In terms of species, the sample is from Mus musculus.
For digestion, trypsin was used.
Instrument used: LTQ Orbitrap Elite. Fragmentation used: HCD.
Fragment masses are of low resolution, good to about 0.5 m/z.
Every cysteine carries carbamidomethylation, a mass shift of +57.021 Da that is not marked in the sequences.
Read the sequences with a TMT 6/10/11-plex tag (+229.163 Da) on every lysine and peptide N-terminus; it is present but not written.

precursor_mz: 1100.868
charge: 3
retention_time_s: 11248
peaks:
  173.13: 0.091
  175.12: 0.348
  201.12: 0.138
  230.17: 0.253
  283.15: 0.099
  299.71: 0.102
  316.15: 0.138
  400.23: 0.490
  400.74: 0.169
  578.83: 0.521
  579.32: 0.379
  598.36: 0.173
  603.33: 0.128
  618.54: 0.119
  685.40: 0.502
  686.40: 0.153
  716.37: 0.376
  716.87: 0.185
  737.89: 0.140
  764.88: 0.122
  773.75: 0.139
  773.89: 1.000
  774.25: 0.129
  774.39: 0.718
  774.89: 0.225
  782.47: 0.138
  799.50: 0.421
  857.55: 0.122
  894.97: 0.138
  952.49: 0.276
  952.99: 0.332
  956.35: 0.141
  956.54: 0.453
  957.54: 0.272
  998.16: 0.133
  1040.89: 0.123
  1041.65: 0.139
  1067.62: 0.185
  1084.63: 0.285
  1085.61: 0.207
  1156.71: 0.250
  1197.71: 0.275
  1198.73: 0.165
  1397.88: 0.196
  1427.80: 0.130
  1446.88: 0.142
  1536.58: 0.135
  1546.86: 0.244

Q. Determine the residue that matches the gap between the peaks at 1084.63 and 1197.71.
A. The match is leucine or isoleucine (L/I): gap 113.08, residue mass 113.08.

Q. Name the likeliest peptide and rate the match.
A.
1. RIGAGDLEDCDDIEDSLLQGVDSLFYR [0.99]

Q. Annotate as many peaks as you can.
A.
  773.89 b12(2+)
  578.83 b9(2+)
  685.40 y5
  400.23 b6(2+)
  956.54 y8
  799.50 b6
  716.37 b11(2+)
  175.12 y1
  1084.63 y9
  952.49 b15(2+)
  1197.71 y10
  957.54 y8 M+1
  1156.71 b9
  1546.86 b12
  1085.61 y9 M+1
  1397.88 y12
  1067.62 y9-NH3
  598.36 y4
  1198.73 y10 M+1
  686.40 y5 M+1
  1041.65 b8
  782.47 y6-H2O or b6-NH3
  894.97 b14(2+)
  299.71 y4(2+)